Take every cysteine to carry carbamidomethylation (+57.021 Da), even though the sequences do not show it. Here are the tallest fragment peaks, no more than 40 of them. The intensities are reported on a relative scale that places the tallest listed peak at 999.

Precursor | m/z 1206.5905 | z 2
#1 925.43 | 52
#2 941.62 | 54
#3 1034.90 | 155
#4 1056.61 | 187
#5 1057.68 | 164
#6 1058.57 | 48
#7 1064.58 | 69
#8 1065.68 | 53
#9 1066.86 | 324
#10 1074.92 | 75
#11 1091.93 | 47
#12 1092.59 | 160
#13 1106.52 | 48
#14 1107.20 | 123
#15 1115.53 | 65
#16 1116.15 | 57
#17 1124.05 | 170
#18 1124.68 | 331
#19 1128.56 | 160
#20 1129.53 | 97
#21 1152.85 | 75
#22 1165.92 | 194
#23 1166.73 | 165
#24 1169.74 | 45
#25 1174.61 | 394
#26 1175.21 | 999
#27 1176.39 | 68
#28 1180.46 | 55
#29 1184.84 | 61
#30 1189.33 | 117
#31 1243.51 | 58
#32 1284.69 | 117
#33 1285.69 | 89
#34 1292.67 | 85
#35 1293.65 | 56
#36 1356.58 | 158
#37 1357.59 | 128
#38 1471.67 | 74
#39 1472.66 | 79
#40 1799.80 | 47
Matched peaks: 941.62 = b9, 1056.61 = b10, 1066.86 = b19 2+, 1106.52 = y19 2+, 1124.05 = b20 2+, 1128.56 = y9, 1129.53 = y9 iso1, 1169.74 = b11, 1243.51 = y10, 1284.69 = b12, 1285.69 = b12 iso1, 1356.58 = y11, 1357.59 = y11 iso1, 1471.67 = y12, 1472.66 = y12 iso1
Candidates, best first:
- TVGNNKTLLDIDNTRM[+15.9949]TLDDF, 90%
Mass error: +1.1 ppm
Matched intensity: 33%
Cleavages seen: 7 of 20
From protein: Keratin, type I cytoskeletal 9 (KRT9, P35527)

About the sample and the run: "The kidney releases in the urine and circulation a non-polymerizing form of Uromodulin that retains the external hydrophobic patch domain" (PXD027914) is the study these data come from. The sample was obtained from Homo sapiens. Conditions of this sample: method: Orbitrap Fusion Lumos, chymotrypsin digest, CID. Digestion of the proteins employed chymotrypsin. Fragmentation was done with CID. The fragment scans are low resolution (about ±0.5 m/z).